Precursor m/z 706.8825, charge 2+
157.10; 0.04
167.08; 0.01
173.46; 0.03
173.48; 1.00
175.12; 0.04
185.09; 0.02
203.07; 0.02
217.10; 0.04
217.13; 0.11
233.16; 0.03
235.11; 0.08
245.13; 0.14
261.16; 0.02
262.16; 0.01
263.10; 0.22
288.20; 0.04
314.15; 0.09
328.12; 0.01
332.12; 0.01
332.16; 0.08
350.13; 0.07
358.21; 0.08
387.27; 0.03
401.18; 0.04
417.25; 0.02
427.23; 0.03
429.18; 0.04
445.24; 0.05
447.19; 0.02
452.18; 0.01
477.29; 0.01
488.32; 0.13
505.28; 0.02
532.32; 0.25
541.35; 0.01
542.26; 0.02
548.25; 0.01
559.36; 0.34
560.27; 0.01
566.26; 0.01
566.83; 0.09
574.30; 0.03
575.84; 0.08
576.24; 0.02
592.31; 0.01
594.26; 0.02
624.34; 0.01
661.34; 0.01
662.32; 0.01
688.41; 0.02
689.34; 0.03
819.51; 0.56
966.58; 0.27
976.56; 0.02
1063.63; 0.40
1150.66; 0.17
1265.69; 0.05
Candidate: FDSPFLFATVLR
ID confidence: confident
Matched intensity: 73% | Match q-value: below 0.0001 | Observed mass: 1411.750 Da | Residues whose order the peaks leave open: L6-F7
Fragment matches:
m/z 157.10: int. SP-CO
m/z 167.08: int. SP-H2O
m/z 175.12: y1
m/z 185.09: int. SP
m/z 203.07: int. DS
m/z 217.13: int. PF-CO
m/z 233.16: int. FL-CO
m/z 235.11: a2
m/z 245.13: int. PF
m/z 261.16: int. FL
m/z 263.10: b2
m/z 288.20: y2
m/z 314.15: int. SPF-H2O
m/z 332.12: b3-H2O
m/z 332.16: int. SPF
m/z 350.13: b3
m/z 358.21: int. PFL
m/z 387.27: y3
m/z 429.18: b4-H2O
m/z 445.24: int. SPFL
m/z 447.19: b4
m/z 488.32: y4
m/z 505.28: int. PFLF
m/z 532.32: y9(2+)
m/z 541.35: y5-H2O
m/z 559.36: y5
m/z 566.26: a5
m/z 566.83: y10-H2O(2+)
m/z 575.84: y10(2+)
m/z 576.24: b5-H2O
m/z 594.26: b5
m/z 624.34: y11-H2O(2+)
m/z 688.41: y6-H2O
m/z 819.51: y7
m/z 966.58: y8
m/z 1063.63: y9
m/z 1150.66: y10
m/z 1265.69: y11

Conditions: Species: Sus scrofa. Experimental condition: material: vocal fold; treatment: native (not decellularized). Proteins were digested with trypsin. The peptides were measured on Orbitrap Fusion.